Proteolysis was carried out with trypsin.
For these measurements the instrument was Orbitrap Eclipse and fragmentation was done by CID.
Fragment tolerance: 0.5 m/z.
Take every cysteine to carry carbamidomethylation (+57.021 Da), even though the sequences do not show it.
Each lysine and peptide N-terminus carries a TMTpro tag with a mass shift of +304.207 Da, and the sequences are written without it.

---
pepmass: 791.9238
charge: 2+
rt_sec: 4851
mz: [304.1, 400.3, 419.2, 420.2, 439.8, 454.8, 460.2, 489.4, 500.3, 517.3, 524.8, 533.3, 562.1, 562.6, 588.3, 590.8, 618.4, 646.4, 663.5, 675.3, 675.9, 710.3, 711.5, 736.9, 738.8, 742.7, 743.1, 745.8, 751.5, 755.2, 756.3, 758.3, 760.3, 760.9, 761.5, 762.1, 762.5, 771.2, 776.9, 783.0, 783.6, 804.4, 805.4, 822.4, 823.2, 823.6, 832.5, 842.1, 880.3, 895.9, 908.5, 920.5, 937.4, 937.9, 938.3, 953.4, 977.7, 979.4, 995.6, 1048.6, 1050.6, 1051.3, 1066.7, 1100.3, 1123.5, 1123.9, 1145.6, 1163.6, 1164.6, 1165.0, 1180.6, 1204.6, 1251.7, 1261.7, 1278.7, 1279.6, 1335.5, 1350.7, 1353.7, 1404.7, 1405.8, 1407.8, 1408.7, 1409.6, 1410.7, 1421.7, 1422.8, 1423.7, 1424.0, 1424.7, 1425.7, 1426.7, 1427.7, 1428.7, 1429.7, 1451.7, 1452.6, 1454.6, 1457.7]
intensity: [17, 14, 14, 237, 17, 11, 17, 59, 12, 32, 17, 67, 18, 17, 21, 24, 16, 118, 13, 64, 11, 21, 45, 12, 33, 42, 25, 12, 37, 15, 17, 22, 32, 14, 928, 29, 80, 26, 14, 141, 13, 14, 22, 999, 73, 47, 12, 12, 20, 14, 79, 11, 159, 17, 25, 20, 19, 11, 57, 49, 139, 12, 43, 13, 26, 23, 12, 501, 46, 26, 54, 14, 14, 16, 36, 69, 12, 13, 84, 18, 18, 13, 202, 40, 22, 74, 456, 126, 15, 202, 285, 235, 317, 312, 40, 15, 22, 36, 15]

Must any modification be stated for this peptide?
No, none.

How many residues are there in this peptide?
Its length is 12 residues.

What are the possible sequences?
DLLDFSAGGVER - firm, 99%

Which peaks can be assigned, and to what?
517.3 -> y5 | 588.3 -> y6 | 675.3 -> y7 | 822.4 -> y8 | 937.4 -> y9 | 1050.6 -> y10 | 1163.6 -> y11 | 420.2 -> b1 | 533.3 -> b2 | 646.4 -> b3 | 761.5 -> b4 | 908.5 -> b5 | 995.6 -> b6 | 1066.7 -> b7 | 1123.5 -> b8 | 1180.6 -> b9 | 1279.6 -> b10 | 1408.7 -> b11 | 805.4 -> y8-NH3 | 1048.6 -> b7-H2O | 783.0 -> parent-H2O++ | 1164.6 -> y11 isotope | 1409.6 -> b11 isotope

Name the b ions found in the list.
b1, b2, b3, b4, b5, b6, b7, b8, b9, b10 and b11.